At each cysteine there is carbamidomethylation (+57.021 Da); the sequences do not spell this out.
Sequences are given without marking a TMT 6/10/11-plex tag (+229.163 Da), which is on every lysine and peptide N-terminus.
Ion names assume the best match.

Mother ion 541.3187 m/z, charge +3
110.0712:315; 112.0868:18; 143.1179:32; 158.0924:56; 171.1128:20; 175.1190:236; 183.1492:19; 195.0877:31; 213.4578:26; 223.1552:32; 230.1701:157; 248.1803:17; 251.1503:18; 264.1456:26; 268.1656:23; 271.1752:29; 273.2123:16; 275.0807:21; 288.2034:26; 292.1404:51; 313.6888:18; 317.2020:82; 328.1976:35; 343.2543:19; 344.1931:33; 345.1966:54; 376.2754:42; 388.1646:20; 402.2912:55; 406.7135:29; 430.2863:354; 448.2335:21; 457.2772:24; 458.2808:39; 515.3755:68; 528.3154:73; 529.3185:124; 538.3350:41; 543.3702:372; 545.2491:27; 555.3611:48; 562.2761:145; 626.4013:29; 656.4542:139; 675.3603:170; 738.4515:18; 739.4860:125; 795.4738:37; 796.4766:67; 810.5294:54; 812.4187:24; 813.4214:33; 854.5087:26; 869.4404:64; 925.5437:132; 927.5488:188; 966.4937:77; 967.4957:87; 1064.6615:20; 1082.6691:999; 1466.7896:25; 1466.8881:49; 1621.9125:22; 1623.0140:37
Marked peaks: 175.1190 (y1), 288.2034 (y2), 448.2335 (y3), 562.2761 (y4), 675.3603 (y5), 812.4187 (y6), 406.7135 (y6(2+)), 869.4404 (y7), 966.4937 (y8), 317.2020 (b1), 430.2863 (b2), 543.3702 (b3), 656.4542 (b4), 810.5294 (b6), 158.0924 (y1-17), 271.1752 (y2-17), 545.2491 (y4-17), 402.2912 (a2), 515.3755 (a3), 195.0877 (GH internal), 223.1552 (HI-28 internal), 251.1503 (HI internal), 268.1656 (IPG internal), 275.0807 (NC internal), 292.1404 (PGH internal), 388.1646 (INC internal), 110.0712 (imm. H), 112.0868 (imm. R-17), 230.1701 (cleaved tag), 967.4957 (y8 13C)
Best candidate: SLIIPGHINCIR
Match confidence: confident
Runners-up: n/a
Modifications: only the fixed ones
Formula: C69[13C]4H125N20[15N]O18S
Intensity explained: 53%
From protein: DNA-directed RNA polymerase II subunit RPB1 (POLR2A, P24928)
Position in protein: 593-604
Taxon: Homo sapiens
Specificity: one end was not made by the enzyme
Stretches of unproven order: none

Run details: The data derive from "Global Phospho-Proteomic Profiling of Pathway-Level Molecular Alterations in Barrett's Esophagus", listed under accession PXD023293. Derived from Homo sapiens. Biopsies lysed in 8 M urea, homogenized, reduced/alkylated, trypsin digested, TMT-11plex labelled and pooled; offline reverse-phase fractionation (discovery cohort); TiO2 phosphopeptide enrichment; Easy nLC 1200 nanoflow LC on Q Exactive HF-X, HCD; MaxQuant search. Protease for the digest: trypsin. Analysis was carried out on Q Exactive HF-X. The software merged each recognised isotope cluster into one peak at charge 1.